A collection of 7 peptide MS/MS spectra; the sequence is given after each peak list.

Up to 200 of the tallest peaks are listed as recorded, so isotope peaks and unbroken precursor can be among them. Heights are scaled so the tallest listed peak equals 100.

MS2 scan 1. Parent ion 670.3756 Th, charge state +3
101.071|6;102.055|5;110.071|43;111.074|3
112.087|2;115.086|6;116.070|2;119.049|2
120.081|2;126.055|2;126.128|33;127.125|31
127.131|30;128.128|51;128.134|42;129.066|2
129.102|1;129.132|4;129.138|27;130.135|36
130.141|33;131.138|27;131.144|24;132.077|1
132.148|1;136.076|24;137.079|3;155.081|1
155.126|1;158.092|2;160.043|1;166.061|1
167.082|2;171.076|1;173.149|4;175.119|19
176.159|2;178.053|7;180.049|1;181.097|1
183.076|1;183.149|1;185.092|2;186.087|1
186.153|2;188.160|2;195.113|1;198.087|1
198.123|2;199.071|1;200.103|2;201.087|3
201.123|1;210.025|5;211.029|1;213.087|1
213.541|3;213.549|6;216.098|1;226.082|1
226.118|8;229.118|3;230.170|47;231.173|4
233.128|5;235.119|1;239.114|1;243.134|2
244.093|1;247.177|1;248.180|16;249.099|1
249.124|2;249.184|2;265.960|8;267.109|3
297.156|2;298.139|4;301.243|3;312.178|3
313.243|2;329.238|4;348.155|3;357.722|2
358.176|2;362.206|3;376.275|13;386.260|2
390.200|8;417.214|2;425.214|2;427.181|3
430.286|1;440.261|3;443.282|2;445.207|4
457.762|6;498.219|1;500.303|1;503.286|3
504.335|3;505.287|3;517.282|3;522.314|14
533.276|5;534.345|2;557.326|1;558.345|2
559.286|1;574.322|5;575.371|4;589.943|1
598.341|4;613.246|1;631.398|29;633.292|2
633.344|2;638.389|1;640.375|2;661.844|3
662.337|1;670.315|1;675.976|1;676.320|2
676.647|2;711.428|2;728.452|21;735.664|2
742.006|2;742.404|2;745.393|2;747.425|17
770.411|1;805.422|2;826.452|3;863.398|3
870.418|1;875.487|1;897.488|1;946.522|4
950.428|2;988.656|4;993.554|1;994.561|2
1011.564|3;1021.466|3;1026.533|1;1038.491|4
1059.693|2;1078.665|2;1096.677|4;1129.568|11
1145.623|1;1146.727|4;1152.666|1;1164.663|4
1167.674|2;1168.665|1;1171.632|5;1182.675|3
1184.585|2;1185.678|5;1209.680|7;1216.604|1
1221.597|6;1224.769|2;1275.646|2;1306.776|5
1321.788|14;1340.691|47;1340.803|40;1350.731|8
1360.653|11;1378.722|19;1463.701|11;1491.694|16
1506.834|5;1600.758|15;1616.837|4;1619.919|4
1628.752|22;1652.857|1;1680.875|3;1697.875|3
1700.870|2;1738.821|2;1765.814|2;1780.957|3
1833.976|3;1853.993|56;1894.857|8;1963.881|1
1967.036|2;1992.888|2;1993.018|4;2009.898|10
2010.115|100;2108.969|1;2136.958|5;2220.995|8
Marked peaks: y1+ +K[+229.1629] at 376.275, y3+ +GT at 534.345, y4+ +P at 631.398, y5+ +K[+229.1629] at 988.656, y6+ +A at 1059.693, y7+ +S at 1146.727, y8++ +E at 638.389, y10+ +AC[+57.0215] at 1506.834, y11+ +L at 1619.919, b1+ +[+229.1629]-C[+57.0215] at 390.200, b2+ +L at 503.286, b3+ +A at 574.322, b5+ +C[+57.0215]E at 863.398, b6+ +S at 950.428, b7+ +A at 1021.466, b8+ +K[+229.1629] at 1378.722, a1+ at 362.206, a8+ at 1350.731, Imm-E at 102.055, tag ion at 230.170, reporter at 126.128, reporter at 127.125, reporter at 127.131, reporter at 128.128, reporter at 128.134, reporter at 129.132, reporter at 129.138, reporter at 130.135, reporter at 130.141, reporter at 131.138, reporter at 131.144, reporter isotope at 132.148, tag ion isotope at 231.173
Best candidate: [+229.1629]-C[+57.0215]LAC[+57.0215]ESAK[+229.1629]PGTK[+229.1629]
How sure: high, 90%
Mods: a TMT 6/10/11-plex tag on the N-terminus, carbamidomethylation on C1, carbamidomethylation on C4, a TMT 6/10/11-plex tag on K8 and a TMT 6/10/11-plex tag on K12

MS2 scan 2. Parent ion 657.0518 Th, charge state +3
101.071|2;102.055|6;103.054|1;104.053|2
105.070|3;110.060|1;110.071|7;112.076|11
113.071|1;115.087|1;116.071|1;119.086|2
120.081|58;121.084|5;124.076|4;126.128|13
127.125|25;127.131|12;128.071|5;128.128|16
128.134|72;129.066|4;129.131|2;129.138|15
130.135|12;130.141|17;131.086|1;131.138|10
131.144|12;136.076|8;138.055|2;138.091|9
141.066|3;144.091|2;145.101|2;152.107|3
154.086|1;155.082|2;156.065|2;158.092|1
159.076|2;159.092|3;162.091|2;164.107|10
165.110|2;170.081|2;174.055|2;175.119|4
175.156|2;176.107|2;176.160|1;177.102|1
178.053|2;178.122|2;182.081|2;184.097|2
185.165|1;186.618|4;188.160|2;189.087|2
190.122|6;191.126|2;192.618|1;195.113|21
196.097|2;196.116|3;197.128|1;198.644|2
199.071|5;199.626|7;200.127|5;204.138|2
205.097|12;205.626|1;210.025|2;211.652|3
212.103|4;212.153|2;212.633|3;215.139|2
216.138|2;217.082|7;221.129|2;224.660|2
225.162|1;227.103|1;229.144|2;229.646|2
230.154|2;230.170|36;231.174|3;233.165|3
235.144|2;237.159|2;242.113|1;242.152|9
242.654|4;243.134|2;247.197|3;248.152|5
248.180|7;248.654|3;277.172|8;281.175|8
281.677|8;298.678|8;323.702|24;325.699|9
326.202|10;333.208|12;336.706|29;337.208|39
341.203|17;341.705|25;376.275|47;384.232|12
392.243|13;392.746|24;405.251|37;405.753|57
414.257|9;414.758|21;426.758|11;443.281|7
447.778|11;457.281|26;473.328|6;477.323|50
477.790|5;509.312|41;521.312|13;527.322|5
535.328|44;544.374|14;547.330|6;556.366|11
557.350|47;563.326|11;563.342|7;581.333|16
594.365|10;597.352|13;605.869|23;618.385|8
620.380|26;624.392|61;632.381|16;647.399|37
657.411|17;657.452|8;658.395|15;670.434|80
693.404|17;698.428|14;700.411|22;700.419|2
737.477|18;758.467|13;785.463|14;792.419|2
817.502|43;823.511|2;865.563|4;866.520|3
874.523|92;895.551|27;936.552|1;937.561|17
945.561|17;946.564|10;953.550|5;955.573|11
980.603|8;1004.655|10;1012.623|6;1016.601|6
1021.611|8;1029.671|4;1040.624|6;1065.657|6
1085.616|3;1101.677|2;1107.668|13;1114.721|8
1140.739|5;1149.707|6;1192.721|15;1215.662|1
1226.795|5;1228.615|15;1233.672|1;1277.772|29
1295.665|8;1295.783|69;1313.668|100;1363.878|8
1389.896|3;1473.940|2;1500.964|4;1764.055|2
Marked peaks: y1+ +K[+229.1629] at 376.275, y2+ +T at 477.323, y3+ +F at 624.392, y4+ +L at 737.477, y5+ +E at 866.520, y6+ +S at 953.550, b3+ +[+229.1629]-EVV at 557.350, b4+ +I at 670.434, b5+ +F at 817.502, b6+ +G at 874.523, b7+ +A at 945.561, b8+ +A at 1016.601, b9-H2O+ at 1085.616, Imm-E at 102.055, Imm-F at 120.081, tag ion at 230.170, reporter at 126.128, reporter at 127.125, reporter at 127.131, reporter at 128.128, reporter at 128.134, reporter at 129.131, reporter at 129.138, reporter at 130.135, reporter at 130.141, reporter at 131.138, reporter at 131.144, Imm-F isotope at 121.084, tag ion isotope at 231.174, b7+ isotope at 946.564
Best candidate: [+229.1629]-EVVIFGAASELFTK[+229.1629]
How sure: very high, 99%
Mods: a TMT 6/10/11-plex tag on the N-terminus and a TMT 6/10/11-plex tag on K14

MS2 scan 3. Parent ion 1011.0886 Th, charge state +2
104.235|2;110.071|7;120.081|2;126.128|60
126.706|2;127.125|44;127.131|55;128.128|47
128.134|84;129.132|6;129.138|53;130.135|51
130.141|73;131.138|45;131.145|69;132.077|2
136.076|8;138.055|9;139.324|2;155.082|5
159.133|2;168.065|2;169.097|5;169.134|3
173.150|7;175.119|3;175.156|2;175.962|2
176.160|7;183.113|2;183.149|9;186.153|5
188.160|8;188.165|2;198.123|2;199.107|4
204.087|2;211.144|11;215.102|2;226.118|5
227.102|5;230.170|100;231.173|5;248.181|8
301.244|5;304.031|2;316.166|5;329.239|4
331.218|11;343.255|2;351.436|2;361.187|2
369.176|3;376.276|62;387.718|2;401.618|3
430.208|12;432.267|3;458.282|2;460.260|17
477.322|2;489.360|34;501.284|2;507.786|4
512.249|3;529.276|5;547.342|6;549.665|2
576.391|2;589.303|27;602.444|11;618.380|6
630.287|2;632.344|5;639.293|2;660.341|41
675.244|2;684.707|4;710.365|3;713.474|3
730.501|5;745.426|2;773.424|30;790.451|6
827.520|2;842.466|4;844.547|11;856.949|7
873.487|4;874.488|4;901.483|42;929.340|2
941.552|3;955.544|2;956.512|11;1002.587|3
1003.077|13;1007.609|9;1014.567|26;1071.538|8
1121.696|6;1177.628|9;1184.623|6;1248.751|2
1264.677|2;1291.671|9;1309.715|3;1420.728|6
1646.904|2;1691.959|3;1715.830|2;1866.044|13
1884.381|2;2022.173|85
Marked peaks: y1+ +K[+229.1629] at 376.276, y2+ +I at 489.360, y3+ +I at 602.444, y4+ +Q at 730.501, y5+ +N at 844.547, y6+ +Y at 1007.609, y8+ +QL at 1248.751, b1+ +[+229.1629]-T at 331.218, b2+ +E at 460.260, b3+ +E at 589.303, b4+ +A at 660.341, b5+ +L at 773.424, b6+ +Q at 901.483, b7+ +L at 1014.567, b8+ +Y at 1177.628, b9+ +N at 1291.671, y4-NH3+ at 713.474, y5-NH3+ at 827.520, a2+ at 432.267, a4+ at 632.344, a5+ at 745.426, a6+ at 873.487, Imm-Y at 136.076, tag ion at 230.170, reporter at 126.128, reporter at 127.125, reporter at 127.131, reporter at 128.128, reporter at 128.134, reporter at 129.132, reporter at 129.138, reporter at 130.135, reporter at 130.141, reporter at 131.138, reporter at 131.145, tag ion isotope at 231.173, a6+ isotope at 874.488
Best candidate: [+229.1629]-TEEALQLYNQIIK[+229.1629]
How sure: very high, 99%
Mods: a TMT 6/10/11-plex tag on the N-terminus and a TMT 6/10/11-plex tag on K13

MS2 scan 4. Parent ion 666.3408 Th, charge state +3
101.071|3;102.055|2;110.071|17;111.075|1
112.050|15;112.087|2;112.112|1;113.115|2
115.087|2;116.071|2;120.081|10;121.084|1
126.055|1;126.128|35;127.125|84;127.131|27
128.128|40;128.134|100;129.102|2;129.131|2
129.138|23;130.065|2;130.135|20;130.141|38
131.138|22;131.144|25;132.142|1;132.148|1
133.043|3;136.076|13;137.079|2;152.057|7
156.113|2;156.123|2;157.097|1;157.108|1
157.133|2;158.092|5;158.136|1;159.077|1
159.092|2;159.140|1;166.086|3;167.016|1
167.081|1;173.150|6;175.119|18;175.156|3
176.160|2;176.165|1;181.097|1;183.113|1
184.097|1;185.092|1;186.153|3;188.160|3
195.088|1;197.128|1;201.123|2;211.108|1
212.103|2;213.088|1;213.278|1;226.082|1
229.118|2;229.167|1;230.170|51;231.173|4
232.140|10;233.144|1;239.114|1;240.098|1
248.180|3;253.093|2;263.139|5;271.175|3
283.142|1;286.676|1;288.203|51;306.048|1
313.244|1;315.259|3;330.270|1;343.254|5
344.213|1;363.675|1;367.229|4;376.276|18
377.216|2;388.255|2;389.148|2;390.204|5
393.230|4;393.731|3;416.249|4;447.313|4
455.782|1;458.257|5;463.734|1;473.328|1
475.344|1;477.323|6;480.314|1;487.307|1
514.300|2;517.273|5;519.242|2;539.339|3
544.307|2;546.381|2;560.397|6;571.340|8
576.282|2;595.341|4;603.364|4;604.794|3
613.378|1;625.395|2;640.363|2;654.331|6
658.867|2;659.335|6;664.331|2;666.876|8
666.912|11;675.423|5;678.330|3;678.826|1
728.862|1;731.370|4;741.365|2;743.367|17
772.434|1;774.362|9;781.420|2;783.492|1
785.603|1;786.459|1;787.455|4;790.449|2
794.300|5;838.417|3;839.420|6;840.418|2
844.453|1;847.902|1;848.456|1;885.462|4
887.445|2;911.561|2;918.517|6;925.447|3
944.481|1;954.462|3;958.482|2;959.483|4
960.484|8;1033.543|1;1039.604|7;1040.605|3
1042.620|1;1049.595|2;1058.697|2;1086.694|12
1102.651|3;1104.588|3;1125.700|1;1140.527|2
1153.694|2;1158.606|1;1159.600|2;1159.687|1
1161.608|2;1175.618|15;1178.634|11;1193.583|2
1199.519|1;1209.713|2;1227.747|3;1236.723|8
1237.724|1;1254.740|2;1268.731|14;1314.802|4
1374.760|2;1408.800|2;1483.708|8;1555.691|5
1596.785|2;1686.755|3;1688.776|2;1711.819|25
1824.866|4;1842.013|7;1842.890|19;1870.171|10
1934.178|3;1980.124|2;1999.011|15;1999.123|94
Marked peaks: y1+ +R at 175.119, y2+ +G at 232.140, y5+ +GLD at 517.273, y6+ +H at 654.331, y7+ +S at 741.365, y8+ +P at 838.417, y9+ +S at 925.447, b1+ +[+229.1629]-N at 344.213, b2+ +N at 458.257, b3+ +I at 571.340, b4+ +C[+57.0215] at 731.370, b5+ +L at 844.453, b6+ +D at 959.483, b8+ +LS at 1159.600, y1-H2O+ at 157.108, y1-NH3+ at 158.092, Imm-H at 110.071, Imm-R-NH3 at 112.087, Imm-C(cam) at 133.043, tag ion at 230.170, reporter at 126.128, reporter at 127.125, reporter at 127.131, reporter at 128.128, reporter at 128.134, reporter at 129.131, reporter at 129.138, reporter at 130.135, reporter at 130.141, reporter at 131.138, reporter at 131.144, Imm-H isotope at 111.075, reporter isotope at 132.142, reporter isotope at 132.148, tag ion isotope at 231.173, y2+ isotope at 233.144
Best candidate: [+229.1629]-NNIC[+57.0215]LDLSPSHGLDGR
How sure: high, 90%
Mods: a TMT 6/10/11-plex tag on the N-terminus and carbamidomethylation on C4

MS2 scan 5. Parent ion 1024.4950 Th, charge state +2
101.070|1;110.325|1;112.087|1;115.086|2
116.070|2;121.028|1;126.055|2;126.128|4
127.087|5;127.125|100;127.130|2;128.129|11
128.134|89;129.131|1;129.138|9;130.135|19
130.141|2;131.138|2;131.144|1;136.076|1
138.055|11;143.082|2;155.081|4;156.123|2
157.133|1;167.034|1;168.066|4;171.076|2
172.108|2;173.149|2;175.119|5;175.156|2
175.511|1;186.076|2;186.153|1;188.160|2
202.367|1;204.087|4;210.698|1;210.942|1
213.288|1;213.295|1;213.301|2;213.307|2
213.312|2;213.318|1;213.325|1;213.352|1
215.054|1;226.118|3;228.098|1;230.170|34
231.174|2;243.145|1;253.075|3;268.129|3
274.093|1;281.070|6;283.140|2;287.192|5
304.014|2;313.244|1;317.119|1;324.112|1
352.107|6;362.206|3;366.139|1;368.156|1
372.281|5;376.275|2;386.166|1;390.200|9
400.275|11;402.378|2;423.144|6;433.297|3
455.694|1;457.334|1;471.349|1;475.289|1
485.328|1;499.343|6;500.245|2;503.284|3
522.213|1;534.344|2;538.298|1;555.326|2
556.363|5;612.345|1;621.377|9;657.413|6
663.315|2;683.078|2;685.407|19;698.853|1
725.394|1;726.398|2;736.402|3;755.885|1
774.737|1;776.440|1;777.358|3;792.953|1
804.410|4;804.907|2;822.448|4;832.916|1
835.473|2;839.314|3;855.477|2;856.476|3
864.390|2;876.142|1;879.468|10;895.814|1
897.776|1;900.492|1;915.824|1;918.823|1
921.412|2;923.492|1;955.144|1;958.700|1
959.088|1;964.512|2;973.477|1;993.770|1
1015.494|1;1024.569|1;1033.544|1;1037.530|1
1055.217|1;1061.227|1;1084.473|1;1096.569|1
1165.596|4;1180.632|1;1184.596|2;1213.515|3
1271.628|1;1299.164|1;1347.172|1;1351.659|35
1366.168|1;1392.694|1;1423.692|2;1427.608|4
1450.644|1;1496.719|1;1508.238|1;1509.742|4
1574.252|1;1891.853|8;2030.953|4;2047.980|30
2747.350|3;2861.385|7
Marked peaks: y1+ +K[+229.1629] at 376.275, y2+ +G at 433.297, y3+ +T at 534.344, y4+ +S at 621.377, y5+ +D at 736.402, y6+ +V at 835.473, y7+ +E at 964.512, y9+ +GY at 1184.596, y10+ +S at 1271.628, b1+ +[+229.1629]-C[+57.0215] at 390.200, b2+ +I at 503.284, b3+ +C[+57.0215] at 663.315, b4+ +N at 777.358, b5+ +S at 864.390, b6+ +G at 921.412, b7+ +Y at 1084.473, b8+ +E at 1213.515, b10+ +VD at 1427.608, a1+ at 362.206, a2+ at 475.289, parent-H2O++ at 1015.494, parent+ at 2047.980, Imm-Y at 136.076, tag ion at 230.170, reporter at 126.128, reporter at 127.125, reporter at 127.130, reporter at 128.129, reporter at 128.134, reporter at 129.131, reporter at 129.138, reporter at 130.135, reporter at 130.141, reporter at 131.138, reporter at 131.144, tag ion isotope at 231.174
Best candidate: [+229.1629]-C[+57.0215]IC[+57.0215]NSGYEVDSTGK[+229.1629]
How sure: high, 90%
Mods: a TMT 6/10/11-plex tag on the N-terminus, carbamidomethylation on C1, carbamidomethylation on C3 and a TMT 6/10/11-plex tag on K14

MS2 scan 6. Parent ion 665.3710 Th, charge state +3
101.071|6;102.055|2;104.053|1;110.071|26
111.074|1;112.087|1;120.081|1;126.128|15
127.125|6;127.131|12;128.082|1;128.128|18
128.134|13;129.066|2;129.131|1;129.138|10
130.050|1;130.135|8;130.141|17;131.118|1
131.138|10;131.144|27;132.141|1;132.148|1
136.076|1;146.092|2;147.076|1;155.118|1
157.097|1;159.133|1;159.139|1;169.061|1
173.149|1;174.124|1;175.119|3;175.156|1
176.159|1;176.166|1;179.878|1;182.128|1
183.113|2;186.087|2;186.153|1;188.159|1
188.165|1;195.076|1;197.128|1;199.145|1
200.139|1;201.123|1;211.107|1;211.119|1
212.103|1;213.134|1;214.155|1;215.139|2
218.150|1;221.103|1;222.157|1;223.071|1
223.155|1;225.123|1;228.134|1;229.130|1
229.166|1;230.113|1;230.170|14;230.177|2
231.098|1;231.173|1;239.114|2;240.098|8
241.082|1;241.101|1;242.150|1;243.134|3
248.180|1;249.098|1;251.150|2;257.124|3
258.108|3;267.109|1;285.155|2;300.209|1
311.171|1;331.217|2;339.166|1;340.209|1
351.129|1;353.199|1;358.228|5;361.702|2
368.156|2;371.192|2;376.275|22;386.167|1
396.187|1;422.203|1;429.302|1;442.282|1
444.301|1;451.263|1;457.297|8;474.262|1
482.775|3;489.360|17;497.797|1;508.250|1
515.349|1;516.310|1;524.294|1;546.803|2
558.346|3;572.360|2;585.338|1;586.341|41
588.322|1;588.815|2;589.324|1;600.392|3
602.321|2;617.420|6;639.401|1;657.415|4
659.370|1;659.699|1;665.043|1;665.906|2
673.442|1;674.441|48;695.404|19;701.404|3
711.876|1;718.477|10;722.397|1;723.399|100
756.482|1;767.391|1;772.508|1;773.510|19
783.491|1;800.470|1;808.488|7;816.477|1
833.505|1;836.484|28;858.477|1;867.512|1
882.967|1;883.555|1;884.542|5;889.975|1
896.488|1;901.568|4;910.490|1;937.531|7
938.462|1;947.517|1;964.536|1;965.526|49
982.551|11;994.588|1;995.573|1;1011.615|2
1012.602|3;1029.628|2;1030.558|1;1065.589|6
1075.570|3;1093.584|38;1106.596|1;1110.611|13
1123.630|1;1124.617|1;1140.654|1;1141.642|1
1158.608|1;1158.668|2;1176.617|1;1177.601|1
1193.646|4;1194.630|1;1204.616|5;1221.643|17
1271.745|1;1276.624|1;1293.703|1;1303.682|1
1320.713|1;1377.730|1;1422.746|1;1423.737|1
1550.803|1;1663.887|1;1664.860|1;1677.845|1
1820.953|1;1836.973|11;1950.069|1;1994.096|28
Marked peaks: y1+ +R at 175.119, y4+ +SVK[+229.1629] at 718.477, y5+ +D at 833.505, y6+ +M at 964.536, y6++ at 482.775, y7+ +E at 1093.584, y8+ +T at 1194.630, y9+ +V at 1293.703, y10+ +E at 1422.746, y10++ at 711.876, y11+ +Q at 1550.803, y12+ +L at 1663.887, b1+ +[+229.1629]-T at 331.217, b2+ +L at 444.301, b3+ +Q at 572.360, b4+ +E at 701.404, b5+ +V at 800.470, b7+ +TE at 1030.558, b9+ +MD at 1276.624, b12++ +SVK[+229.1629] at 910.490, y2-NH3+ at 515.349, y5-NH3+ at 816.477, y6-NH3+ at 947.517, y6-NH3++ at 474.262, y7-H2O+ at 1075.570, y8-H2O+ at 1176.617, y8-NH3+ at 1177.601, y8-H2O++ at 588.815, y11-NH3++ at 767.391, parent-H2O+++ at 659.370, parent+ at 1994.096, Imm-Q at 101.071, Imm-E at 102.055, Imm-M at 104.053, Imm-R-NH3 at 112.087, tag ion at 230.170, reporter at 126.128, reporter at 127.125, reporter at 127.131, reporter at 128.128, reporter at 128.134, reporter at 129.131, reporter at 129.138, reporter at 130.135, reporter at 130.141, reporter at 131.138, reporter at 131.144, reporter isotope at 132.141, reporter isotope at 132.148, tag ion isotope at 231.173, parent-H2O+++ isotope at 659.699, y10+ isotope at 1423.737
Best candidate: [+229.1629]-TLQEVTEMDSVK[+229.1629]R
How sure: high, 90%
Mods: a TMT 6/10/11-plex tag on the N-terminus and a TMT 6/10/11-plex tag on K12

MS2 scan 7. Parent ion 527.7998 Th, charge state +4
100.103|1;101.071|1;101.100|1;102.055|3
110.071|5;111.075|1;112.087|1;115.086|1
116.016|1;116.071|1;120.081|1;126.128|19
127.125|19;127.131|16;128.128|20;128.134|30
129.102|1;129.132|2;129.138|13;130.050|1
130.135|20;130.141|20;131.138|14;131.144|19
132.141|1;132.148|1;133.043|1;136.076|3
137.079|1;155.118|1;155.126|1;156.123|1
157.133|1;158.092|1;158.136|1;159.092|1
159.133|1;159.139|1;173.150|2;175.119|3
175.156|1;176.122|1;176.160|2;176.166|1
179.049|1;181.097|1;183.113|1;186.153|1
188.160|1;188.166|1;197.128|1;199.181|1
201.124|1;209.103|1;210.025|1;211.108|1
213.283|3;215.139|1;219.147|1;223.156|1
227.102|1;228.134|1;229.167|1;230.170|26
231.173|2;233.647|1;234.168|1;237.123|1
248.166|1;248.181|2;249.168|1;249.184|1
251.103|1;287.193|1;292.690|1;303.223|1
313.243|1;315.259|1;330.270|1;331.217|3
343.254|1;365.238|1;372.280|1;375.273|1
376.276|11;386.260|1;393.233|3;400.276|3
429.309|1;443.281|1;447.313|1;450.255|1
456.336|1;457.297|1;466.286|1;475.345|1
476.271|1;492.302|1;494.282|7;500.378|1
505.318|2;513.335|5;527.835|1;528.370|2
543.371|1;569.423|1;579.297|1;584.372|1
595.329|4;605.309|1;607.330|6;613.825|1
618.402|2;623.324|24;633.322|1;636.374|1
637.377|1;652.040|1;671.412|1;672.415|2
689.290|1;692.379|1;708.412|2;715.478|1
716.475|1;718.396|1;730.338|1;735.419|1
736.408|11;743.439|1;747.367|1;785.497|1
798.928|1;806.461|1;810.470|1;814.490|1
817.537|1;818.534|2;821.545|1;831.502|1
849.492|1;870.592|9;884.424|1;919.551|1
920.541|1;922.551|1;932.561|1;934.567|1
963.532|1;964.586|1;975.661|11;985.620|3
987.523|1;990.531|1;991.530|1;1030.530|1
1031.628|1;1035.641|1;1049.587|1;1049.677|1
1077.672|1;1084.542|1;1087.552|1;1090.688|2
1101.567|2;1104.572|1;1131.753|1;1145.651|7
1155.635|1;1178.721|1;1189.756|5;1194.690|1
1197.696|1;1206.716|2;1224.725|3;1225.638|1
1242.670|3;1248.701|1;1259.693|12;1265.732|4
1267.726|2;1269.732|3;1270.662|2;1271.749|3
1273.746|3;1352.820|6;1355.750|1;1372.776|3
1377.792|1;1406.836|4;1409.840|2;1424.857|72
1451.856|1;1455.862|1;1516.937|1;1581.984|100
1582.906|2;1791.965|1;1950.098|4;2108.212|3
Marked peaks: y1+ +K[+229.1629] at 376.276, y2+ +H at 513.335, y3+ +K[+229.1629] at 870.592, y4+ +D at 985.620, y5+ +C[+57.0215] at 1145.651, y6+ +N at 1259.693, y7+ +L at 1372.776, y8++ +L at 743.439, b1+ +[+229.1629]-T at 331.217, b2+ +Y at 494.282, b3+ +E at 623.324, b4+ +L at 736.408, b5+ +L at 849.492, b6+ +N at 963.532, y6-NH3+ at 1242.670, y7-NH3+ at 1355.750, b2-H2O+ at 476.271, b3-H2O+ at 605.309, b4-H2O+ at 718.396, a1+ at 303.223, a2+ at 466.286, a3+ at 595.329, a4+ at 708.412, C[+57.0215]DK[+229.1629] internal at 633.322, NC[+57.0215]DK[+229.1629] internal at 747.367, Imm-E at 102.055, Imm-H at 110.071, Imm-C(cam) at 133.043, Imm-Y at 136.076, tag ion at 230.170, reporter at 126.128, reporter at 127.125, reporter at 127.131, reporter at 128.128, reporter at 128.134, reporter at 129.132, reporter at 129.138, reporter at 130.135, reporter at 130.141, reporter at 131.138, reporter at 131.144, Imm-H isotope at 111.075, reporter isotope at 132.141, reporter isotope at 132.148, Imm-Y isotope at 137.079, tag ion isotope at 231.173
Best candidate: [+229.1629]-TYELLNC[+57.0215]DK[+229.1629]HK[+229.1629]
How sure: very high, 99%
Mods: a TMT 6/10/11-plex tag on the N-terminus, carbamidomethylation on C7, a TMT 6/10/11-plex tag on K9 and a TMT 6/10/11-plex tag on K11

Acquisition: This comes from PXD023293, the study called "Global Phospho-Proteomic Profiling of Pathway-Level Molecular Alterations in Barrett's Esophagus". Sample organism: Homo sapiens. The protein sample was treated with trypsin for digestion. The mass spectrometer used for acquisition was Q Exactive HF-X. Note that fragments of known charge are reported as if singly charged.